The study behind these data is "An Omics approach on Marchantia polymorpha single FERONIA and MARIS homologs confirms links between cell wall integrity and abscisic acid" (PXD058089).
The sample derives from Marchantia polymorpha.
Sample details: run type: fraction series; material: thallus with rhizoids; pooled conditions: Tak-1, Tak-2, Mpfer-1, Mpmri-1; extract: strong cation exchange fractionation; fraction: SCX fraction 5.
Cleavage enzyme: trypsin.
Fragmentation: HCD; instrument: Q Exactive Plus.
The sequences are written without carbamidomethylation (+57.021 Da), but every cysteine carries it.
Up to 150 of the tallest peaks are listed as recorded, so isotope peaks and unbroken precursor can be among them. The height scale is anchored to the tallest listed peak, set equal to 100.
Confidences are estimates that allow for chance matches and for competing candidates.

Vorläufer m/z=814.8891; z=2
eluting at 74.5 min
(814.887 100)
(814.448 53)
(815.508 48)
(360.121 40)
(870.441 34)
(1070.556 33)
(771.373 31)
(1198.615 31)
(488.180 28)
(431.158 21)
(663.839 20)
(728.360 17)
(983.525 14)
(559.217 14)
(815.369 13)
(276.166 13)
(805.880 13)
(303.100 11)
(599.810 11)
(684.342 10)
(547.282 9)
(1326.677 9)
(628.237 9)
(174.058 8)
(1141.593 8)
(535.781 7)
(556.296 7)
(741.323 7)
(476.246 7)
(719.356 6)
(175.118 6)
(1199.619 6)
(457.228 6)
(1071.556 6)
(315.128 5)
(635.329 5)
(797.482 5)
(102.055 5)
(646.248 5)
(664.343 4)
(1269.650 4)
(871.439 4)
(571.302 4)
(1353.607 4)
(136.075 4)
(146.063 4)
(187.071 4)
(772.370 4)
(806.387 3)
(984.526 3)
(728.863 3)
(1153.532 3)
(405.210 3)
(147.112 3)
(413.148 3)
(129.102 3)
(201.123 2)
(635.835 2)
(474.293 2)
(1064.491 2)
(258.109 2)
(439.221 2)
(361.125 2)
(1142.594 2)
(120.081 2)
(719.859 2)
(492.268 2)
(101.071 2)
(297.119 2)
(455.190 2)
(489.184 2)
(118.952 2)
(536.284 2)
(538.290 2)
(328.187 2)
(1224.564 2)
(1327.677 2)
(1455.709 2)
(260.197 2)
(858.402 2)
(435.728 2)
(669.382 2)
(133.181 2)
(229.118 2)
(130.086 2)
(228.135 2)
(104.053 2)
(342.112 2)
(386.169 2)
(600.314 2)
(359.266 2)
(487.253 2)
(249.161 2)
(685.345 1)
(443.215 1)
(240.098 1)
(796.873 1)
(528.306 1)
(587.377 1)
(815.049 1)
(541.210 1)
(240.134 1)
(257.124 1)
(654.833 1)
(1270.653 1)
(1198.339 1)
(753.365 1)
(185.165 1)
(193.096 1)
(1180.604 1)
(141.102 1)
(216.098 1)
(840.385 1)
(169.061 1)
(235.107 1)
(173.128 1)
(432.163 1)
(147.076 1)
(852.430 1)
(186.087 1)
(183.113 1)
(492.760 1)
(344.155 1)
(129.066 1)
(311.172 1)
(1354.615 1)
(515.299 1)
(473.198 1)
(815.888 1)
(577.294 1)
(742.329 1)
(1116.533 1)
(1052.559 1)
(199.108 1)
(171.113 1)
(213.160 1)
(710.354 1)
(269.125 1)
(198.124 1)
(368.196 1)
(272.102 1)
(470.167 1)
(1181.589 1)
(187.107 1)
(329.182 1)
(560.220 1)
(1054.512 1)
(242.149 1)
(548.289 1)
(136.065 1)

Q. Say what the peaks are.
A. 101.071 is internal-GA-CO, 102.055 is imm E, 104.053 is imm M, 129.066 is internal-GA, 146.063 is a_1+, 169.061 is internal-EG-H2O, 173.128 is internal-SI-CO, 174.058 is b_1+, 175.118 is y_1+, 183.113 is internal-SI-H2O, 185.165 is internal-IV-CO, 186.087 is internal-GAG, 187.071 is internal-EG, 187.107 is internal-VS, 201.123 is internal-SI, 213.160 is internal-IV, 216.098 is internal-GAS, 240.098 is internal-EGA-H2O, 257.124 is internal-GAGA, 258.109 is internal-EGA, 276.166 is y_2+, 303.100 is b_2+, 315.128 is internal-EGAG, 329.182 is internal-GASI, 342.112 is b_3-H2O+, 360.121 is b_3+, 361.125 is b_3+ iso1, 405.210 is y_3+, 413.148 is b_4-H2O+, 431.158 is b_4+, 432.163 is b_4+ iso1, 435.728 is y_8++, 470.167 is b_5-H2O+, 476.246 is y_4+, 488.180 is b_5+, 489.184 is b_5+ iso1, 492.268 is y_9++, 535.781 is y_10++, 536.284 is y_10++ iso1, 541.210 is b_6-H2O+, 547.282 is y_5+, 548.289 is y_5+ iso1, 559.217 is b_6+, 560.220 is b_6+ iso1, 571.302 is y_11++, 599.810 is y_12++, 600.314 is y_12++ iso1, 628.237 is b_7-H2O+, 635.329 is y_13++, 635.835 is y_13++ iso1, 646.248 is b_7+, 654.833 is y_14-H2O++, 663.839 is y_14++, 664.343 is y_14++ iso1, 684.342 is y_6+, 685.345 is y_6+ iso1, 719.356 is y_15-H2O++, 719.859 is y_15-H2O++ iso1, 728.360 is y_15++, 728.863 is y_15++ iso1, 741.323 is b_8-H2O+, 742.329 is b_8-H2O+ iso1, 753.365 is y_7-H2O+, 771.373 is y_7+, 772.370 is y_7+ iso1, 805.880 is precursor-H2O++, 806.387 is precursor-H2O++ iso1, 814.887 is precursor++, 840.385 is b_9-H2O+, 852.430 is y_8-H2O+, 858.402 is b_9+, 870.441 is y_8+, 871.439 is y_8+ iso1, 983.525 is y_9+, 984.526 is y_9+ iso1, 1070.556 is y_10+, 1071.556 is y_10+ iso1, 1141.593 is y_11+, 1142.594 is y_11+ iso1, 1153.532 is b_12+, 1180.604 is y_12-H2O+, 1181.589 is y_12-NH3+, 1198.615 is y_12+, 1199.619 is y_12+ iso1, 1224.564 is b_13+, 1269.650 is y_13+, 1270.653 is y_13+ iso1, 1326.677 is y_14+, 1327.677 is y_14+ iso1, 1353.607 is b_14+, 1354.615 is b_14+ iso1, 1455.709 is y_15+

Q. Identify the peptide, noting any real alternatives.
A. [Acetyl]-MEGAGASIVSHAAETR (99%)

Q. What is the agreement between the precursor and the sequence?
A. Theoretical m/z 814.8885; mass error +0.8 ppm.

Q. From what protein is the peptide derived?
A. C-terminal of Roc (COR) domain-containing protein (Mp_6g17160, A0AAF6BSY0), residues 1 to 16 (other genes whose proteins hold it: 5).

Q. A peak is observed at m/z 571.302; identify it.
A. m/z 571.302 is y_11++: the last 11 residues (ASIVSHAAETR), charge 2+.